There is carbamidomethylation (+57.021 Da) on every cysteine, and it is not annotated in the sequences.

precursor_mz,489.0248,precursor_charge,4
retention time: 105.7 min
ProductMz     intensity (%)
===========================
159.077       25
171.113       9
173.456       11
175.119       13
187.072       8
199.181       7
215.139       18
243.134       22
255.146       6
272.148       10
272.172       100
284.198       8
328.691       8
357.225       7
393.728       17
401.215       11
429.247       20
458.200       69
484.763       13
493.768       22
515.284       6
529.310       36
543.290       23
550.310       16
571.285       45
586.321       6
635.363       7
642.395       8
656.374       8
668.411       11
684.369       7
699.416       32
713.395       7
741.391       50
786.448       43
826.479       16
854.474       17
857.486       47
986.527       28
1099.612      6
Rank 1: DADRIIGLLEASGIKEPR
Estimated confidence: 0.99
Lower-ranked matches: none found
Modifications: none
Chemical formula: C84H145N25O28
Explained intensity: 90%
Backbone bonds with an ion: 15 of 17
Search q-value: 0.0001
Species: Fusobacterium nucleatum
What each peak is: 272.172 y2 | 458.200 b4 | 741.391 b7 | 857.486 y8 | 571.285 b5 | 786.448 y7 | 529.310 y4 | 699.416 y6 | 986.527 y9 | 159.077 a2 | 543.290 a5 | 243.134 LE internal | 493.768 y9(2+) | 429.247 y8(2+) | 215.139 LE-CO internal | 393.728 y7(2+) | 854.474 b8 | 550.310 y10(2+) | 826.479 a8 | 175.119 y1 | 401.215 y3 | 171.113 IG internal | 642.395 y5 | 656.374 a6 | 284.198 IIG internal | 187.072 b2 | 684.369 b6 | 635.363 y12(2+) | 713.395 a7 | 1099.612 y10 | 255.146 y2-NH3

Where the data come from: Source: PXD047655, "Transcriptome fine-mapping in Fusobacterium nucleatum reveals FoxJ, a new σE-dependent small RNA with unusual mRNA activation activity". Sample source (organism): Fusobacterium nucleatum subsp. nucleatum ATCC 23726. Conditions of this sample: strain: ATCC 23726; material: cells; genome: NZ_CP028109.1. Protease for the digest: trypsin. Instrument used: Orbitrap Fusion. Fragmentation used: HCD.